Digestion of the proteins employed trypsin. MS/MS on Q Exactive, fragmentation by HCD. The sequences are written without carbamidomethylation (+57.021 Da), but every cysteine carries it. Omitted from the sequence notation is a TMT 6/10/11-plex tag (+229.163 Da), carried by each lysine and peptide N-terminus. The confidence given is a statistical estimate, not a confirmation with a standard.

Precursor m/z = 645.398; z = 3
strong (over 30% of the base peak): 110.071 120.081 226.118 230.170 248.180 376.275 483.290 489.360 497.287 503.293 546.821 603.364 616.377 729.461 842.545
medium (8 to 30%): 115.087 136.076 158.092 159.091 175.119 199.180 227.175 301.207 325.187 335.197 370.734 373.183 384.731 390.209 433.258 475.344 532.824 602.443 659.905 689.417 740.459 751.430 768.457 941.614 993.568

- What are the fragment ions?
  [(175.119, "y1 +R"), (390.209, "y4 +TGG"), (503.293, "y5 +I"), (616.377, "y6 +L"), (729.461, "y7 +I"), (842.545, "y8 +L"), (941.614, "y9 +V"), (335.197, "b4++"), (768.457, "b5 +V"), (384.731, "b5++"), (433.258, "b6++ +P"), (993.568, "b7 +Q"), (497.287, "b7++"), (546.821, "b8++ +V"), (603.364, "b9++ +L"), (659.905, "b10++ +I"), (158.092, "y1-NH3"), (373.183, "y4-NH3"), (751.430, "b5-NH3"), (740.459, "a5"), (199.180, "internal LI-CO"), (226.118, "internal PQ"), (227.175, "internal LI"), (325.187, "internal VPQ"), (230.170, "whole tag")]

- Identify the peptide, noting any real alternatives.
  - RPEGVPQVLILITGGR	0.99

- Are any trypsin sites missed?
  No, none.

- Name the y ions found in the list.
  y1, y4, y5, y6, y7, y8 and y9.